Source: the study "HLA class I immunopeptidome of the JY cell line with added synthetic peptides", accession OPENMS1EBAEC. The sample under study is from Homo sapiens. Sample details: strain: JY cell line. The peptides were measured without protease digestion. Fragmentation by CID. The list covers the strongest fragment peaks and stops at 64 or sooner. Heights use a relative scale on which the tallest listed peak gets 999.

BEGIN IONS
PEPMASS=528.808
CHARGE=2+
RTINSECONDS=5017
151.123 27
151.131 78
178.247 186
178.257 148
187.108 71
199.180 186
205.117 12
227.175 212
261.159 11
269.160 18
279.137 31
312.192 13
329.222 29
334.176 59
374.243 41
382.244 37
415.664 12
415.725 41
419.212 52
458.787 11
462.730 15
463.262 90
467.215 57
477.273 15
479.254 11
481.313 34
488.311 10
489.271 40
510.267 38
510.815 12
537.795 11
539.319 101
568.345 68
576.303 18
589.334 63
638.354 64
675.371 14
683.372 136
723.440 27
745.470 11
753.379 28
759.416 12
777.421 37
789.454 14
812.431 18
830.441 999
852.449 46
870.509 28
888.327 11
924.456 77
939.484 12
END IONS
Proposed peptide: LLFDSVIHL
Match confidence: confident, 99%
Theoretical neutral mass: 1055.6015 Da; Share of listed intensity explained: 60%; Backbone bonds with an ion: 7 of 8; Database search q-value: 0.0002; Protein: Group XIIA secretory phospholipase A2 (PLA2G12A, Q9BZM1); Residues: 158-166; Species: Homo sapiens; Neutral mass: 1055.601 Da
Annotation:
y2: 269.160
y3: 382.244
y4: 481.313
y5: 568.345
y6: 683.372
y7: 830.441
y7(2+): 415.725
b2: 227.175
b3: 374.243
b4: 489.271
b5: 576.303
b6: 675.371
b8(2+): 463.262
y7-H2O: 812.431
a2: 199.180
SV internal: 187.108
LF internal: 261.159